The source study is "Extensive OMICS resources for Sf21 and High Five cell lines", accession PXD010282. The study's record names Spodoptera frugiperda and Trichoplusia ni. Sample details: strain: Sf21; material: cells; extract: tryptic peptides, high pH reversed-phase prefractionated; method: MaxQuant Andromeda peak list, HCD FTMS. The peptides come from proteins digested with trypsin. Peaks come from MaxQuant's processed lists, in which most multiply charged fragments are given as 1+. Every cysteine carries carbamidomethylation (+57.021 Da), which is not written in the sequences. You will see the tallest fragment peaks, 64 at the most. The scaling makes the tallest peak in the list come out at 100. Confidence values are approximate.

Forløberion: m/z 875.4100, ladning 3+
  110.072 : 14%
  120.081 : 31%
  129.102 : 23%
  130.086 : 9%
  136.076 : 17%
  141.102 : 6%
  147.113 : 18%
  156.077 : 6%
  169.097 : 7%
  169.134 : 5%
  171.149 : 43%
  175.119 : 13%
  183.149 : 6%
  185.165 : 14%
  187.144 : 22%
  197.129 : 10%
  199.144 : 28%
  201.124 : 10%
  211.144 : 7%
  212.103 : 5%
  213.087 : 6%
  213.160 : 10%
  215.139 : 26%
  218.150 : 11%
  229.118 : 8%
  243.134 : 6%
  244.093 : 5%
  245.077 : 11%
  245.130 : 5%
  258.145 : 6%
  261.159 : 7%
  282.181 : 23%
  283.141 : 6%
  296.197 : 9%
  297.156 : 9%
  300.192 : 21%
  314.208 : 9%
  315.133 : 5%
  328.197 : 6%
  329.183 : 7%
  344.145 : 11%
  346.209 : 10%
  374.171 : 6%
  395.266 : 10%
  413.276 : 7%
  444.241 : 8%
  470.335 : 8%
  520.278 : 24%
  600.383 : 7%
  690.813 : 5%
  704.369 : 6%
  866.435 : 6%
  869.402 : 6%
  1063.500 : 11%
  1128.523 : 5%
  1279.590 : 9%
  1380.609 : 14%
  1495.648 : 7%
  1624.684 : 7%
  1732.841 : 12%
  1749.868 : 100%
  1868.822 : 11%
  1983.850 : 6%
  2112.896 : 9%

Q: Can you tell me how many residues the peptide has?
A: 23 residues in total.

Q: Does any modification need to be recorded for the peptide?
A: Yes: deamidation on N20.

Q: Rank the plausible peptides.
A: VVTLVEDMLEDTSETEESRN[+0.9840]QAK
Assignment confidence: 98%

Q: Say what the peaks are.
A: {"y1-H2O": 129.102, "y1-NH3": 130.086, "y1": 147.113, "a2": 171.149, "b2": 199.144, "y2-NH3": 201.124, "y2": 218.150, "b3-H2O": 282.181, "internal VTL-H2O": 296.197, "b3": 300.192, "internal VTL": 314.208, "y3-H2O": 328.197, "y3-NH3": 329.183, "internal VED": 344.145, "y3": 346.209, "b4-H2O": 395.266, "b4": 413.276, "y12++": 690.813, "y6": 704.369, "y15++": 869.402, "y9": 1063.500, "y11": 1279.590, "y13": 1495.648, "y14": 1624.684, "y16": 1868.822, "y17": 1983.850, "y18": 2112.896}

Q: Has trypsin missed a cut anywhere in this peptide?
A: No cut occurred after R19, so the count is 1.

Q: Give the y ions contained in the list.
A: y1, y2, y3, y6, y9, y11, y12, y13, y14, y15, y16, y17 and y18.